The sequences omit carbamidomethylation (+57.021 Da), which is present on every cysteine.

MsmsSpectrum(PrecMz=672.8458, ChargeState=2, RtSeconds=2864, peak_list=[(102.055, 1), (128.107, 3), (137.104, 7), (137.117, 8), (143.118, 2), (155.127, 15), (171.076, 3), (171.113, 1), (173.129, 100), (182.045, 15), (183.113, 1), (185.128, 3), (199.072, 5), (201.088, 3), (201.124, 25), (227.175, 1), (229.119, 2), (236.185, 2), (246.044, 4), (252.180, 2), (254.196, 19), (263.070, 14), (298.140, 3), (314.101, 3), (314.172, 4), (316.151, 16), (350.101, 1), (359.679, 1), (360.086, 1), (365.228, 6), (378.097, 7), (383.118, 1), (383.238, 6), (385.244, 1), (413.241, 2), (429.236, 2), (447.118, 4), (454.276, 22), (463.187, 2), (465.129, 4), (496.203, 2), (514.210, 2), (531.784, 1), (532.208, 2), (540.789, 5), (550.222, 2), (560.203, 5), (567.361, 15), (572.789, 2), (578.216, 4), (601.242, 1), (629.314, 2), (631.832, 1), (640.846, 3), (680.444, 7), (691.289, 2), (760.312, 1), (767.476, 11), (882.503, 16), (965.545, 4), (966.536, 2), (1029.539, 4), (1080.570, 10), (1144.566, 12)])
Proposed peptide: SLDM(ox)DSIIAEVK(+8) [secure]
Molecular formula: C50[13C]6H97N11[15N]2O22S
Monoisotopic mass: 1343.6734 Da
Mass error: +2.7 ppm
Explained intensity: 85%
Protein: Keratin, type II cytoskeletal 8 (KRT8, P05787)
Location: 253-264
Order not fixed by the main ion series: S1-L2
Peak identities:
155.127 → y1 +K(+8)
254.196 → y2 +V
383.238 → y3 +E
454.276 → y4 +A
567.361 → y5 +I
680.444 → y6 +I
767.476 → y7 +S
882.503 → y8 +D
1029.539 → y9 +M(ox)
1144.566 → y10 +D
572.789 → y10^2
201.124 → b2 +SL
316.151 → b3 +D
463.187 → b4 +M(ox)
578.216 → b5 +D
137.117 → y1-H2O
236.185 → y2-H2O
365.228 → y3-H2O
965.545 → y9-CH4SO
1080.570 → y10-CH4SO
540.789 → y10-CH4SO^2
183.113 → b2-H2O
298.140 → b3-H2O
560.203 → b5-H2O
760.312 → b7-H2O
173.129 → a2
550.222 → a5
640.846 → precursor-CH4SO^2
185.128 → internal IA
201.088 → internal AE
227.175 → internal II
229.119 → internal LD
263.070 → internal DM(ox)
314.172 → internal IAE
350.101 → internal M(ox)DS
378.097 → internal DM(ox)D
385.244 → internal SIIA
413.241 → internal IAEV
429.236 → internal DSII
465.129 → internal DM(ox)DS
102.055 → E immonium

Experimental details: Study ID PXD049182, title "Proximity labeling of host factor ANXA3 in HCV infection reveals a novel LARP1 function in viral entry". Conditions of this sample: organism: Homo sapiens; hepatitis C virus; strain: Huh7.5; material: cell lysate streptavidin pull-down; extract: biotinylated proteins, streptavidin enrichment, in-gel trypsin digest. The protein sample was treated with trypsin for digestion. Tandem mass spectra were obtained on Q Exactive by means of HCD fragmentation.